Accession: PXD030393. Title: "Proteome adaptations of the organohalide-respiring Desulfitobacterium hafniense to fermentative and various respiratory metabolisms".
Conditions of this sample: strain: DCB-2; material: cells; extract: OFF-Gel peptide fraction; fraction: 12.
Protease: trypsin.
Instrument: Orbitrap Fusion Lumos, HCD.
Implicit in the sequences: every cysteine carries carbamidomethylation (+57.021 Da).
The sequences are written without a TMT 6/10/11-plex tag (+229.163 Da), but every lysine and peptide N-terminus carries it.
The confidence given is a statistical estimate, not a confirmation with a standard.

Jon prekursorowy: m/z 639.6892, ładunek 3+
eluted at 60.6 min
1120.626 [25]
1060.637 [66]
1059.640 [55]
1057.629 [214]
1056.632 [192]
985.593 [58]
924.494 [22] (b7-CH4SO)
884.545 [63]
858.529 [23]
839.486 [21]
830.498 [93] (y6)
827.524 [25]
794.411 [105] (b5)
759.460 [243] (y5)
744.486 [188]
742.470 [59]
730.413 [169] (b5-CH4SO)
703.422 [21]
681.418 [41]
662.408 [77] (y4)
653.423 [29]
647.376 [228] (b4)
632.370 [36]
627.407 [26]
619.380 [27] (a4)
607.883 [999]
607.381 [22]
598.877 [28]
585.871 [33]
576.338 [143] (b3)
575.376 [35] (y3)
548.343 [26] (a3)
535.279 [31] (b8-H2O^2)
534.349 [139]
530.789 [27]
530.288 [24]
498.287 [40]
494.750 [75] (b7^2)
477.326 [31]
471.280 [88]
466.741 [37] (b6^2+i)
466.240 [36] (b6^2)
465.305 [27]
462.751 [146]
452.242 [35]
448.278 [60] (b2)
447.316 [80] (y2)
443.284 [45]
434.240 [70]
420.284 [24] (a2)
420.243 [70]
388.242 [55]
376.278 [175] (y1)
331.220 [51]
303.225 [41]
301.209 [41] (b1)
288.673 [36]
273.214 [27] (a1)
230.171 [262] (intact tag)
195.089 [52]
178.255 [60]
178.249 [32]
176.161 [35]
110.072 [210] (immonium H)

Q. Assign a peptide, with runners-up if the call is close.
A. AFQAM(ox)HGVAPSQAK
Chance of being right: 99%